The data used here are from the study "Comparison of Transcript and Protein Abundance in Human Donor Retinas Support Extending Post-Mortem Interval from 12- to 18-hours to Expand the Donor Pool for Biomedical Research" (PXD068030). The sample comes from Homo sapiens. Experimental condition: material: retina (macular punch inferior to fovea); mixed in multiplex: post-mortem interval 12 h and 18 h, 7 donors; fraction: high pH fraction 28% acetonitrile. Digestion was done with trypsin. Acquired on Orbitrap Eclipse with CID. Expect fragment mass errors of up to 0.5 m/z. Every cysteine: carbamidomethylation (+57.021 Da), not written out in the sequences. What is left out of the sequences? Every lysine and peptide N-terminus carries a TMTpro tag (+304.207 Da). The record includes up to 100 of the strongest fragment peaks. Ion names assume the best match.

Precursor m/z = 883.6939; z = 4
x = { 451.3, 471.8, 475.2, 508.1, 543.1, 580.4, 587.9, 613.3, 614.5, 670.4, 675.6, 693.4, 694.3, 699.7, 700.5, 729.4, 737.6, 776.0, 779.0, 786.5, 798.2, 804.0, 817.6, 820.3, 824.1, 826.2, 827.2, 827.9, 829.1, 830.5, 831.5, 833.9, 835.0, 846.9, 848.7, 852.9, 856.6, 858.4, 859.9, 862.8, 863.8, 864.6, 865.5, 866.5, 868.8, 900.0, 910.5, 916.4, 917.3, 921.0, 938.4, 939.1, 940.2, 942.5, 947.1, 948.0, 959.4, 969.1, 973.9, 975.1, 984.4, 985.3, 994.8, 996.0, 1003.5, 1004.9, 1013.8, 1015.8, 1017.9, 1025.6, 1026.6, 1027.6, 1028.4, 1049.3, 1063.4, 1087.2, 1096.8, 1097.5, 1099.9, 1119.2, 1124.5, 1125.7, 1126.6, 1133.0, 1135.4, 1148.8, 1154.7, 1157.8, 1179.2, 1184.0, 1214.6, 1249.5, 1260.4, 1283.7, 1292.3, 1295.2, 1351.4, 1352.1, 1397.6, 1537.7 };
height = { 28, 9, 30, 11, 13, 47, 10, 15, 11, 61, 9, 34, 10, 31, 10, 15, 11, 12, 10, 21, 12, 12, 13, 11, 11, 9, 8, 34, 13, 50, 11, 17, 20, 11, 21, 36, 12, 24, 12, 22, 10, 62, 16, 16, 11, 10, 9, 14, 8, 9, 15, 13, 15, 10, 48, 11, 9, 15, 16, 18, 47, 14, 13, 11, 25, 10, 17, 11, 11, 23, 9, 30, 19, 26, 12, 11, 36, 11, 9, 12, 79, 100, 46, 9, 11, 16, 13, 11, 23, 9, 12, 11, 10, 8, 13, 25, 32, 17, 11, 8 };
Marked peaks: 451.3 -> y1 +K | 580.4 -> y2 +E | 693.4 -> y3 +L | 830.5 -> y4 +H | 939.1 -> y14^2 | 1003.5 -> y15^2 +E | 1096.8 -> y16^2 +W | 1397.6 -> y21^2 | 737.6 -> b1 +K | 475.2 -> b3^2 +PD | 670.4 -> b6^2 +CDD | 827.9 -> b8^2 +WE | 1013.8 -> b12^2 | 1049.3 -> b13^2 +A | 1179.2 -> b15^2 +ME | 1351.4 -> b18^2 +CAL | 947.1 -> b19^3 +H | 1027.6 -> b21^3 +LE | 900.0 -> b10^2 or y20^3 | 694.3 -> y3 iso1 | 831.5 -> y4 iso1
Leading candidate: KPDCDDWESGLNAMECALHLEK selected as M+1 (probable, 90%)
From protein: Ferritin heavy chain (FTH1, P02794); Position in protein: 88-109; Protein's organism: Homo sapiens; Observed mass: 3530.746 Da (M+1 peak)